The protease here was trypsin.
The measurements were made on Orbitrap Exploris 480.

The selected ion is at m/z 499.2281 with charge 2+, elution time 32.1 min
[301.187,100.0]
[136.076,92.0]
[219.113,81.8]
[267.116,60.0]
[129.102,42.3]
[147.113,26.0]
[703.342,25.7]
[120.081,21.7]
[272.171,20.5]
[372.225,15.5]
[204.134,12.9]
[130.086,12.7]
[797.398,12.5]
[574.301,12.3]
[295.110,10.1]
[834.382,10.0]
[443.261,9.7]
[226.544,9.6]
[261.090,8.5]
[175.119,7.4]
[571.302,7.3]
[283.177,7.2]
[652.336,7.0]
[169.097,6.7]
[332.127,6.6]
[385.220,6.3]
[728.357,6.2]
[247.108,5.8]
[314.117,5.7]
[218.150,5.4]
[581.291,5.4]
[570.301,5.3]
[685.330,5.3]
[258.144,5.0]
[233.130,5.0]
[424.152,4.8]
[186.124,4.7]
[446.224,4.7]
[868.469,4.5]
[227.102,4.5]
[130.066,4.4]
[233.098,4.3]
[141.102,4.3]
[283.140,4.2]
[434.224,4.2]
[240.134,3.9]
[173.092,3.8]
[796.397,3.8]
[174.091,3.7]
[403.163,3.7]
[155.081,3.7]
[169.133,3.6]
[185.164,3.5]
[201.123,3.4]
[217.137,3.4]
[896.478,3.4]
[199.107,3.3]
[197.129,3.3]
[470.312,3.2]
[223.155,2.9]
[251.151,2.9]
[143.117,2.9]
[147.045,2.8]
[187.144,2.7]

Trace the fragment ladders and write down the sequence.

The neutral mass is 996.442 Da for the 2+ precursor at m/z 499.2281.

y ladder (C-terminus first), start = water + proton (19.018):
y1 147.113: +128.095 = K
y2 204.134: +57.021 = G
y3 301.187: +97.053 = P
y4 372.225: +71.038 = A
y5 443.261: +71.036 = A
y6 574.301: +131.040 = M
y7 703.342: +129.041 = E
y8 834.382: +131.040 = M
From the final y ion to the whole peptide (MH+): 163.07 = Y

b series (read from the N-terminus; start 1.007, a proton):
b2 295.110: +294.103 = a gap consistent with F + M(+15.99), or M + Y
b3 424.152: +129.042 = E

For the matched peptide, YMEMAAPGK, the calculated mass is 996.441 Da.

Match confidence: firm, 99%
What each peak is: 129.102 [y1-H2O]; 130.086 [y1-NH3]; 136.076 [imm Y]; 141.102 [internal-AP-CO]; 147.113 [y1]; 155.081 [internal-PG]; 169.097 [internal-AP]; 186.124 [y2-H2O]; 204.134 [y2]; 240.134 [internal-AAP]; 261.090 [internal-ME]; 267.116 [a2]; 283.177 [y3-H2O]; 295.110 [b2]; 301.187 [y3]; 314.117 [internal-EMA-H2O]; 332.127 [internal-EMA]; 372.225 [y4]; 403.163 [internal-EMAA]; 424.152 [b3]; 443.261 [y5]; 574.301 [y6]; 685.330 [y7-H2O]; 703.342 [y7]; 834.382 [y8]